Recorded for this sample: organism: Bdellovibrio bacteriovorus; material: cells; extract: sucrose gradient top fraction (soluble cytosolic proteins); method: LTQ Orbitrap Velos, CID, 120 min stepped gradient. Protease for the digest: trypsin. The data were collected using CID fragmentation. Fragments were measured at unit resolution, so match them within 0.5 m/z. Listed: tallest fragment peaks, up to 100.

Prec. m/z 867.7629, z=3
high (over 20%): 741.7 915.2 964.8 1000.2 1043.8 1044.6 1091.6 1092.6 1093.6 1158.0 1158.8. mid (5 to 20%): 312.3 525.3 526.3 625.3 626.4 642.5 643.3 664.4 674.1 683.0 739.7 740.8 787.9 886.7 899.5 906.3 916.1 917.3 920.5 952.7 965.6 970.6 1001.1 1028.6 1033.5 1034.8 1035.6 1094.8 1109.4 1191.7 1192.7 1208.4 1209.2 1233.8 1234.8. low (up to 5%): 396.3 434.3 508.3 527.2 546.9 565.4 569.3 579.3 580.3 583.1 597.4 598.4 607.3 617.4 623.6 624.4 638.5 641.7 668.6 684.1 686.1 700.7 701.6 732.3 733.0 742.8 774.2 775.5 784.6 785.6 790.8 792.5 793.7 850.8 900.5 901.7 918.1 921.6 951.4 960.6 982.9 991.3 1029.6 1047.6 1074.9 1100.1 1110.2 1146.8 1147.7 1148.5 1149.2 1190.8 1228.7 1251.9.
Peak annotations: 434.3 -> y4, 565.4 -> y5, 664.4 -> y6, 792.5 -> y7, 920.5 -> y8, 1033.5 -> y9, 1146.8 -> y10, 1233.8 -> y11, 886.7 -> y16(2+), 915.2 -> y17(2+), 964.8 -> y18(2+), 1000.2 -> y19(2+), 1043.8 -> y20(2+), 1109.4 -> y21(2+), 1158.0 -> y22(2+), 1208.4 -> y23(2+), 674.1 -> b7, 740.8 -> y13-H2O(2+), 921.6 -> y8+i, 1147.7 -> y10+i, 1234.8 -> y11+i
Proposed sequence: VSTPMSAVGASDQHSILQQVMEGTK
Confidence: near certain
Modified residues: none; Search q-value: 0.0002; Protein's organism: Bdellovibrio bacteriovorus; Neutral mass: 2600.267 Da